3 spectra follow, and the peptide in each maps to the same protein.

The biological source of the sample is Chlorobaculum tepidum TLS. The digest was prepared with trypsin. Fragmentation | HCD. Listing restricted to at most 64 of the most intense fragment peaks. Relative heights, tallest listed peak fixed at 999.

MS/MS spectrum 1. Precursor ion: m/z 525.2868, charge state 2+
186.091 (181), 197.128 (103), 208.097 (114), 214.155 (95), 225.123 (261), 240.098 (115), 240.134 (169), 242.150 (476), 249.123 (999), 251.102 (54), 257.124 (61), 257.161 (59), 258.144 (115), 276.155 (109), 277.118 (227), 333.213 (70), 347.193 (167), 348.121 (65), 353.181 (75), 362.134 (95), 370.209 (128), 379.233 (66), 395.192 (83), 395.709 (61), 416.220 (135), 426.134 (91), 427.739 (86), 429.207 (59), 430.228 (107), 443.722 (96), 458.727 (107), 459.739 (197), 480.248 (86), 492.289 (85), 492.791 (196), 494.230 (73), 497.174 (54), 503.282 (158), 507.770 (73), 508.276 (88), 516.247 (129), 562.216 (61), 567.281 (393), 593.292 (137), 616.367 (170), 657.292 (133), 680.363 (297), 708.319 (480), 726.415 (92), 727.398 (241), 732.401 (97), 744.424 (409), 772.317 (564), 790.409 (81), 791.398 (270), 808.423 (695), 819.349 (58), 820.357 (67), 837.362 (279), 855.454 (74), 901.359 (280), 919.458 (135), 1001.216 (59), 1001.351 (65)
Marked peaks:
214.155: a2
225.123: b2-NH3
242.150: b2
333.213: y3
353.181: b3-NH3
370.209: b3
395.709: y7-H2O²⁺
459.739: y8-H2O²⁺
480.248: y4
503.282: y5-CH4SO
567.281: y5
616.367: y6-CH4SO
680.363: y6
744.424: y7-CH4SO
790.409: y7-H2O
791.398: y7-NH3
808.423: y7
919.458: y8-NH3
Best candidate: LQQISM[Oxidation]SVK (firm, 99%)
Looks chimeric with: FEDYM[Oxidation]AEK (2+), giving y2 276.155, b2 277.118, y3 347.193, y4 494.230, y5 657.292, y6 772.317, y7 901.359

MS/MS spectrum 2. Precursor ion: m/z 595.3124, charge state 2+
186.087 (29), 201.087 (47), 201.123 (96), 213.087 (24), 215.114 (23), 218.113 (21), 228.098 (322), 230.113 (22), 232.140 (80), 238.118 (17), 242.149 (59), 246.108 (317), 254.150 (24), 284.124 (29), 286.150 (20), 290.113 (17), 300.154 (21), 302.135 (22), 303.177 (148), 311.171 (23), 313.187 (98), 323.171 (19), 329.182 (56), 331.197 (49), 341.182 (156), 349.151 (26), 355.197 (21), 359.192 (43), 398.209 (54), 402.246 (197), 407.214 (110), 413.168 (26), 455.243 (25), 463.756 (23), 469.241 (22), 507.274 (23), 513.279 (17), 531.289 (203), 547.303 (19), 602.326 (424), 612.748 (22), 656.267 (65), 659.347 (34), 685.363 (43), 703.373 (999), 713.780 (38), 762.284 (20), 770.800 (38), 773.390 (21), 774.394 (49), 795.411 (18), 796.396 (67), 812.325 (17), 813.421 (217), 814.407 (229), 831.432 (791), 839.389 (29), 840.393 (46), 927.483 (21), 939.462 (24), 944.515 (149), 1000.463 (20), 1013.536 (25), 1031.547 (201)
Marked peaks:
201.087: internal AE
201.123: internal SL
215.114: y2-NH3
218.113: a3
228.098: b3-H2O
230.113: internal QT
232.140: y2
242.149: internal LQ
246.108: b3
284.124: internal TAE-H2O
286.150: y3-NH3
300.154: internal AEV
302.135: internal TAE
303.177: y3
311.171: internal SLQ-H2O
329.182: internal SLQ
331.197: a4
341.182: b4-H2O
359.192: b4
402.246: y4
407.214: y8-H2O²⁺
463.756: y9-H2O²⁺
469.241: b5-H2O
507.274: y10-H2O²⁺
513.279: y5-H2O
531.289: y5
602.326: y6
685.363: y7-H2O
703.373: y7
813.421: y8-H2O
814.407: y8-NH3
831.432: y8
927.483: y9-NH3
944.515: y9
1013.536: y10-H2O
1031.547: y10
Best candidate: SASLQTAEVAGR (firm, 99%)

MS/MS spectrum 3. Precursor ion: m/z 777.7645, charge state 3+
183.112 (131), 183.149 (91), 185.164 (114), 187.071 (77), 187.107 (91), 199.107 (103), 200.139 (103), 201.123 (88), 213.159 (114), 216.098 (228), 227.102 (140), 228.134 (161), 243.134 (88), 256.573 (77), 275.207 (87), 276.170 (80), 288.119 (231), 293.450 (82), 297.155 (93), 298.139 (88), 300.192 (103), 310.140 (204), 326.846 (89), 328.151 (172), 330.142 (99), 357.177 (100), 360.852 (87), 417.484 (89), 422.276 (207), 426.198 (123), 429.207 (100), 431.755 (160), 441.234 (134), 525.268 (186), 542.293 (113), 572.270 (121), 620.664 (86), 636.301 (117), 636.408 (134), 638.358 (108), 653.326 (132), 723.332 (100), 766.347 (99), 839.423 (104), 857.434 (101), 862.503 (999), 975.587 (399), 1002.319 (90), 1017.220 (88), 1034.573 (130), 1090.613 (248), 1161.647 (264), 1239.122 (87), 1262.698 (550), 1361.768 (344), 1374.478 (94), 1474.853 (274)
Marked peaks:
183.112: internal VT-H2O
185.164: internal VI-CO
187.071: internal AD
187.107: b2
199.107: internal PE-CO
200.139: internal NL-CO
201.123: internal VT
213.159: internal VI
216.098: internal SQ
227.102: internal PE
228.134: internal NL
243.134: internal LE
275.207: y2
276.170: internal FK
288.119: internal TAD
297.155: b3-H2O
298.139: b3-NH3
300.192: internal SVI
310.140: internal PET-H2O
328.151: internal PET
330.142: internal SQN
357.177: internal NLE
422.276: y3
429.207: b4
431.755: y7²⁺
441.234: internal LPET
525.268: b5-NH3
542.293: b5
636.408: y5
653.326: b6-H2O
839.423: b8-H2O
857.434: b8
862.503: y7
975.587: y8
1090.613: y9
1161.647: y10
1262.698: y11
1361.768: y12
1474.853: y13
Best candidate: VSQNLESVIVTADLPETIFKK (firm, 99%)

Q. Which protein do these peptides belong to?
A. DUF3352 domain-containing protein (CT1613, Q8KC16).

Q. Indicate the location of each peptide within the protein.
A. SASLQTAEVAGR (169-180), LQQISMSVK (271-279), VSQNLESVIVTADLPETIFKK (333-353).

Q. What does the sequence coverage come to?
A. Coverage by residue: 42 of 358 (12%).